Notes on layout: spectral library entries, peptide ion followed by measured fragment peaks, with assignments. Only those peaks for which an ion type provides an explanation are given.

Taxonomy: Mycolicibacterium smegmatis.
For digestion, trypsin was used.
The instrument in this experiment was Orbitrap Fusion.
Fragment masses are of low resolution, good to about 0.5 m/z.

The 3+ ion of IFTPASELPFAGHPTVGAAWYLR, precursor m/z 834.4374
120.2 <165> (imm. F)
136.1 <173> (imm. Y)
159.1 <269> (imm. W)
175.1 <376> (y(1))
233.1 <888> (a(2))
261.2 <723> (b(2))
270.1 <196> (y(2)-H2O)
288.1 <166> (y(2))
362.2 <146> (b(3))
451.4 <156> (y(3))
567.3 <330> (y(10) 2+)
658.4 <156> (y(18) 3+)
708.5 <214> (y(5))
821.8 <794> (y(15) 2+)
878.8 <333> (y(16) 2+)
935.6 <144> (y(8))
986.9 <516> (y(18) 2+)
1022.3 <279> (y(19) 2+)
1036.6 <223> (y(9))
1070.8 <595> (y(20) 2+)
1133.7 <999> (y(10))
1327.8 <172> (y(12))
ID confidence: 99%